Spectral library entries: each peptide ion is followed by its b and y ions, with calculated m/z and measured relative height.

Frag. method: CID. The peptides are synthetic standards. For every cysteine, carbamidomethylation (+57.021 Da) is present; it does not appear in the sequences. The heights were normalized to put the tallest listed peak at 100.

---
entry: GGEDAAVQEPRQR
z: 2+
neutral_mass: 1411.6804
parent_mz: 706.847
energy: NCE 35
x: [244.093, 303.178, 359.120, 407.220, 430.157, 456.754, 459.279, 492.273, 501.194, 527.791, 556.331, 585.305, 600.262, 649.826, 678.337, 685.374, 728.321, 813.433, 857.364, 912.501, 954.416, 983.538, 1054.575, 1110.517, 1169.602, 1238.576, 1298.645]
I: [1, 3, 2, 1, 1, 3, 1, 4, 4, 100, 39, 21, 4, 3, 2, 6, 1, 4, 7, 2, 1, 1, 1, 3, 1, 5, 1]
ion: ["b3", "y2", "b4", "y6++", "b5", "y7++", "y3", "y8++", "b6", "y9++", "y4", "y10++", "b7", "y11++", "y12++", "y5", "b8", "y6", "b9", "y7", "b10", "y8", "y9", "b11", "y10", "b12", "y11"]

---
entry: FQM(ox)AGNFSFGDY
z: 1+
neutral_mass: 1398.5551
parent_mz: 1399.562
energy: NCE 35
x: [423.170, 494.207, 501.198, 551.228, 588.230, 665.271, 735.298, 812.340, 849.341, 899.372, 906.363, 977.400, 1046.440, 1103.462, 1124.435, 1218.488, 1252.494]
I: [2, 3, 5, 3, 4, 17, 9, 46, 8, 25, 18, 33, 53, 14, 52, 100, 2]
ion: ["b3", "b4", "y4", "b5", "y5", "b6", "y6", "b7", "y7", "b8", "y8", "y9", "b9", "b10", "y10", "b11", "y11"]

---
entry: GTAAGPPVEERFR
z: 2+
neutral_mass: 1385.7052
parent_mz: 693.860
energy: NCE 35
x: [230.114, 301.151, 322.187, 358.172, 418.225, 455.225, 466.751, 478.288, 515.277, 543.788, 552.278, 579.307, 606.804, 607.331, 614.825, 651.346, 665.349, 736.374, 780.389, 835.442, 909.431, 932.495, 1029.548, 1065.532, 1086.569, 1157.606, 1212.601, 1228.643]
I: [3, 5, 34, 3, 7, 2, 11, 57, 100, 46, 11, 56, 9, 92, 49, 10, 8, 9, 18, 5, 14, 18, 19, 19, 15, 3, 23, 1]
ion: ["b3", "b4", "y2", "b5", "y6++", "b6", "y7++", "y3", "y8++", "y9++", "b7", "y10++", "b12++", "y4", "y11++", "b8", "y12++", "y5", "b9", "y6", "b10", "y7", "y8", "b11", "y9", "y10", "b12", "y11"]

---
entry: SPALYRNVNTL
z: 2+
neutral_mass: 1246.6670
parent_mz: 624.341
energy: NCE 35
x: [185.092, 233.150, 256.129, 347.193, 369.213, 401.714, 440.238, 446.261, 451.248, 496.780, 508.270, 532.277, 532.298, 558.793, 560.304, 580.825, 688.378, 716.405, 802.421, 879.468, 901.489, 992.552, 1015.532, 1063.589, 1116.580]
I: [4, 17, 22, 11, 20, 2, 3, 3, 6, 2, 20, 18, 18, 100, 12, 16, 21, 17, 12, 46, 90, 13, 34, 8, 4]
ion: ["b2", "y2", "b3", "y3", "b4", "b7++", "y7++", "y4", "b8++", "y8++", "b9++", "b5", "y9++", "b10++", "y5", "y10++", "b6", "y6", "b7", "y7", "b8", "y8", "b9", "y9", "b10"]

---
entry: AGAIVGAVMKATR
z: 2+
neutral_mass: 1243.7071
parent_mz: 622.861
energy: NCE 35
x: [175.119, 200.103, 276.167, 313.187, 347.204, 353.207, 388.726, 412.255, 417.237, 466.771, 469.277, 475.299, 485.281, 523.313, 535.805, 540.314, 558.832, 587.342, 606.339, 639.382, 705.408, 770.423, 776.445, 833.466, 898.518, 932.535, 969.555, 1045.619, 1070.603, 1116.656, 1173.677]
I: [1, 5, 2, 11, 7, 1, 2, 5, 9, 28, 2, 10, 1, 19, 1, 6, 16, 3, 16, 4, 20, 3, 15, 100, 1, 45, 2, 2, 2, 1, 1]
ion: ["y1", "b3", "y2", "b4", "y3", "y6++", "y7++", "b5", "y8++", "y9++", "b6", "y4", "b11++", "y10++", "b12++", "b7", "y11++", "y12++", "y5", "b8", "y6", "b9", "y7", "y8", "b10", "y9", "b11", "y10", "b12", "y11", "y12"]

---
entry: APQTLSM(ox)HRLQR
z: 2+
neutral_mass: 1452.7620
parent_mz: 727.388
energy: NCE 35
x: [297.156, 303.178, 398.203, 416.262, 472.248, 511.287, 519.761, 572.363, 579.314, 598.320, 640.332, 643.343, 691.870, 709.422, 745.355, 856.457, 882.414, 943.489, 1038.515, 1056.573, 1151.599, 1157.621, 1279.658, 1285.679]
I: [2, 2, 4, 21, 1, 7, 2, 9, 11, 4, 12, 12, 13, 100, 3, 1, 5, 4, 11, 1, 5, 3, 23, 1]
ion: ["b3", "y2", "b4", "y3", "y7++", "b5", "b9++", "y4", "y9++", "b6", "b11++", "y10++", "y11++", "y5", "b7", "y6", "b8", "y7", "b9", "y8", "b10", "y9", "b11", "y10"]

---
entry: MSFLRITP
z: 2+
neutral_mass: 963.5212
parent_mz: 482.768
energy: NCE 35
x: [217.118, 219.080, 318.170, 330.202, 366.148, 373.732, 417.248, 425.236, 486.303, 599.388, 635.333, 746.456, 748.417, 833.488, 849.465]
I: [7, 7, 1, 7, 60, 6, 7, 77, 2, 43, 6, 16, 19, 61, 100]
ion: ["y2", "b2", "b5++", "y3", "b3", "y6++", "y7++", "b7++", "y4", "y5", "b5", "y6", "b6", "y7", "b7"]